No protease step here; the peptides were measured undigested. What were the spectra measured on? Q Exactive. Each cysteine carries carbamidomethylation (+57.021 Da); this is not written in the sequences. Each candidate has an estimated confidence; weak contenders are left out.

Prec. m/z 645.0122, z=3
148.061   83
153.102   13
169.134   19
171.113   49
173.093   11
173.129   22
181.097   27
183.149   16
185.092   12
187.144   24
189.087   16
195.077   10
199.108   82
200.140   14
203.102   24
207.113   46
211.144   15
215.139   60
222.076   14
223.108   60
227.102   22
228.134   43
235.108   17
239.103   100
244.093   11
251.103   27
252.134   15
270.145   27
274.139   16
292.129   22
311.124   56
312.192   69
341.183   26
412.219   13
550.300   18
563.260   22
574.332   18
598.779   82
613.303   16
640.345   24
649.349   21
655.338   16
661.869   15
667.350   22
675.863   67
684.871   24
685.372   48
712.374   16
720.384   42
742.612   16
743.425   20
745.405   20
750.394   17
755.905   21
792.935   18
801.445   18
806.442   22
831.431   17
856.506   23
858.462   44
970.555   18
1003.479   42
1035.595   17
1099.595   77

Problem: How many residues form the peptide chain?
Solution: 18 amino acid residues.

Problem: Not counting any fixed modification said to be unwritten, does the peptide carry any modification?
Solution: Yes, list oxidation on M4.

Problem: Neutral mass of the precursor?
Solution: The m/z less the proton mass (1.00728), all multiplied by 3, is 1932.015 Da.

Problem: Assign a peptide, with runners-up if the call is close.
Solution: LNVM[+15.9949]RIINEPTAAAIAYG
ID confidence: very high, 99%
Other candidates: none close

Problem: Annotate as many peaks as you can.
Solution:
- 239.103: y(2)
- 228.134: b(2)
- 743.425: b(6)
- 856.506: b(7)
- 970.555: b(8)
- 1099.595: b(9)
- 550.300: b(9)²⁺
- 649.349: b(11)²⁺
- 684.871: b(12)²⁺
- 720.384: b(13)²⁺
- 755.905: b(14)²⁺
- 292.129: y(3)-H2O
- 1035.595: b(9)-CH4SO
- 640.345: b(11)-H2O²⁺
- 675.863: b(12)-H2O²⁺
- 200.140: a(2)
- 252.134: internal PTA-H2O
- 270.145: internal PTA
- 341.183: internal PTAA
- 412.219: internal PTAAA

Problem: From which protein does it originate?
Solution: Endoplasmic reticulum chaperone BiP (Hspa5, P20029, Mus musculus), residues 194 to 211.

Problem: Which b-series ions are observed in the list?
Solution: b2, b6, b7, b8, b9, b11, b12, b13 and b14.